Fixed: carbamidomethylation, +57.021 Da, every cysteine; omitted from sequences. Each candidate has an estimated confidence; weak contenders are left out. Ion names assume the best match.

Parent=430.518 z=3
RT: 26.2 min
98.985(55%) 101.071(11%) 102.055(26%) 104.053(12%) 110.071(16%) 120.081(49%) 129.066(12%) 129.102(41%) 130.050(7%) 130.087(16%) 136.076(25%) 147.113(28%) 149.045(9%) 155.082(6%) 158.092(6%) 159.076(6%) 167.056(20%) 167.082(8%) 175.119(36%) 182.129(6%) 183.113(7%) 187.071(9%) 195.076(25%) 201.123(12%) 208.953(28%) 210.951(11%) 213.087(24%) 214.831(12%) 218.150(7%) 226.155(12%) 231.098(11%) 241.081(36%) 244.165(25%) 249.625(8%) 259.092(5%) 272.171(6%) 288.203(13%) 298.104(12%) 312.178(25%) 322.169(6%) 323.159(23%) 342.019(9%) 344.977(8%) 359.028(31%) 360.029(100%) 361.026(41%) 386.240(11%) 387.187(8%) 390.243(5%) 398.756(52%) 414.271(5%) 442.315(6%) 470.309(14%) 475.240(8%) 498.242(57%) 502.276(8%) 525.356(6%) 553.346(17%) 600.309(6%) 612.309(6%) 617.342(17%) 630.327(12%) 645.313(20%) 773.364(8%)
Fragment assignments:
175.119  y1
312.178  y2
498.242  y4
249.625  y4²⁺
645.313  y5
323.159  y5²⁺
773.364  y7
387.187  y7²⁺
259.092  b2
158.092  y1-NH3
241.081  b2-H2O
102.055  a1
231.098  a2
110.071  immonium H
120.081  immonium F
Proposed sequence: EEEEGAFGEHR
Confidence in the match: high
Molecular formula: C53H76N16O22
Matched intensity: 29%
Cleavages seen: 6 of 10
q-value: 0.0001
Observed mass: 1288.532 Da
Residues the ladder does not order: G5-A6, G8-E9

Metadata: The study's record names Bos taurus and Mus musculus. Proteomic profiling of photoreceptor outer segment plasma membrane proteins using label-free quantitation. These runs are mouse retina serial sections (protein distribution across retinal layers) and mouse rod outer segment absolute quantification runs. Conditions of this sample: material: retina serial section; section number: 6. Enzyme used for proteolysis: trypsin. Instrument: Q Exactive HF (fragmentation by HCD).